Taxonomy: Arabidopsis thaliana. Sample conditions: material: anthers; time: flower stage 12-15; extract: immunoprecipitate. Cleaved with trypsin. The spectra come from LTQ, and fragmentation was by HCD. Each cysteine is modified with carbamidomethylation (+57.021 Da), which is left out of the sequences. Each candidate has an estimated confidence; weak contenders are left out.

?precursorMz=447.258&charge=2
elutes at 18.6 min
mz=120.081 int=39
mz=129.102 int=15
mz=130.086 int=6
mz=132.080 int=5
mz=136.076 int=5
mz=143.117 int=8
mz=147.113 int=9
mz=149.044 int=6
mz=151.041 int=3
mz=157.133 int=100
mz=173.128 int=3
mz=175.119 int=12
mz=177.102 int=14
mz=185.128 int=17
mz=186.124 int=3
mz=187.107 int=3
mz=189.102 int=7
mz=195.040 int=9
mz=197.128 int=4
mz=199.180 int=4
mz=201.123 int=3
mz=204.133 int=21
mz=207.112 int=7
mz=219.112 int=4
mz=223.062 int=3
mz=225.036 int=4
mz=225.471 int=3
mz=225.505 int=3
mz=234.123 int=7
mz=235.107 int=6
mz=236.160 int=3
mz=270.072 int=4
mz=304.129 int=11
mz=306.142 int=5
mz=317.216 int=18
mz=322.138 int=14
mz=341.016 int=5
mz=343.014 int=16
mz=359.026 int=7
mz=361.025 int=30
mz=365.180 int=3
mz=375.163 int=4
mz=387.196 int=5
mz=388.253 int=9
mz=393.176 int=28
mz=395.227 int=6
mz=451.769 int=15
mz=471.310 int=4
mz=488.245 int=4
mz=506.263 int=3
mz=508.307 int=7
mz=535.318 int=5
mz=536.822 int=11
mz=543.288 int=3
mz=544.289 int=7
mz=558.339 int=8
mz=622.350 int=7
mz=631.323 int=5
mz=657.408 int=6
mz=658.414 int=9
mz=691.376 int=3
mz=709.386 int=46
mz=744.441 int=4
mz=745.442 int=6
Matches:
1. AISSFAIGK	99%
Modified residues: none
Elemental formula: C41H68N10O12
Share of listed intensity explained: 60%
Cleavages seen: 7 of 8
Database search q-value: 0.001
Fragment assignments: immonium F = 120.08; y1-H2O = 129.10; y1-NH3 = 130.09; y1 = 147.11; a2 = 157.13; IS-CO internal = 173.13; b2 = 185.13; y2-H2O = 186.12; y2-NH3 = 187.11; IS internal = 201.12; y2 = 204.13; SF-CO internal = 207.11; FA internal = 219.11; SF internal = 235.11; SSF-H2O internal = 304.13; SFA internal = 306.14; y3 = 317.22; SSF internal = 322.14; y4 = 388.25; SSFA internal = 393.18; b5-H2O = 488.25; b5 = 506.26; y5 = 535.32; y6 = 622.35; y7-H2O = 691.38; y7 = 709.39